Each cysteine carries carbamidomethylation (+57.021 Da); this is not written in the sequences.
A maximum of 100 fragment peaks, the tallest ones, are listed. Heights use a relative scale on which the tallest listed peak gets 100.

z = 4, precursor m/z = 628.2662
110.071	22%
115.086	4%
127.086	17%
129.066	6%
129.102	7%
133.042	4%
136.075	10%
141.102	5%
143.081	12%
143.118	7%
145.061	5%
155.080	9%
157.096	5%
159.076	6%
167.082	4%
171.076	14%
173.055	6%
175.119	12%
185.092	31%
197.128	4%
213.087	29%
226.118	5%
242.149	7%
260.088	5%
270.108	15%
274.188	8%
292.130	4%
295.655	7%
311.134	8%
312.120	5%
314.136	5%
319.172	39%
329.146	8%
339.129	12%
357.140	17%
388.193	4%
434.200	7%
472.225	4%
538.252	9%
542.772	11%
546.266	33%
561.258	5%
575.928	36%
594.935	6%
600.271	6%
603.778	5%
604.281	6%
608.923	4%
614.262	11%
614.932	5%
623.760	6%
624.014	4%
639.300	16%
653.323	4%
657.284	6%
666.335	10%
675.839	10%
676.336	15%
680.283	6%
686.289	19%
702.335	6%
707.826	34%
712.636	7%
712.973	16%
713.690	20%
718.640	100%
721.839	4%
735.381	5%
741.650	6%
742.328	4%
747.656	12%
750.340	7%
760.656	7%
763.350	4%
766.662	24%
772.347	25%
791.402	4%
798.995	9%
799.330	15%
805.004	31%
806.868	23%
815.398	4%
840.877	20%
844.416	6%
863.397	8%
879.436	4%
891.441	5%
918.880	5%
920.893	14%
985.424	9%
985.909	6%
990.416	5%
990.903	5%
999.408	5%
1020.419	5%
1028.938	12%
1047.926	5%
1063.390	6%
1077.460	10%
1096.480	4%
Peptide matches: {"PDGSPSECHEHADCVLERDGSR": "99%"}
Molecular formula: C98H152N34O40S2; Monoisotopic mass: 2509.0346 Da; Neutral mass: 2509.036 Da; Residues the ladder does not order: C14-E17, G20-S21
Interpreted peaks:
175.119,y1
319.172,y3
434.200,y4
295.655,y5^2+
546.266,y9^2+
603.778,y10^2+
639.300,y11^2+
707.826,y12^2+
472.225,y12^3+
772.347,y13^2+
840.877,y14^2+
920.893,y15^2+
614.262,y15^3+
985.424,y16^2+
657.284,y16^3+
1028.938,y17^2+
686.289,y17^3+
1077.460,y18^2+
718.640,y18^3+
747.656,y19^3+
766.662,y20^3+
805.004,y21^3+
213.087,b2
270.108,b3
357.140,b4
815.398,y7-17
763.350,y13-18^2+
1020.419,y17-17^2+
339.129,b4-18
185.092,a2
329.146,a4
623.760,parent-18^4+
624.014,parent-17^4+
145.061,int. GS
173.055,int. DG
260.088,int. DGS
314.136,int. PSE
110.071,immonium H
133.042,immonium C(cam)
604.281,y10^2+ M+1

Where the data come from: Taxonomy: Homo sapiens. The sample: material: intervertebral disc; clinical group: degenerative disc disease. The digesting enzyme was trypsin. Precursors were fragmented using HCD; instrument: Q Exactive HF.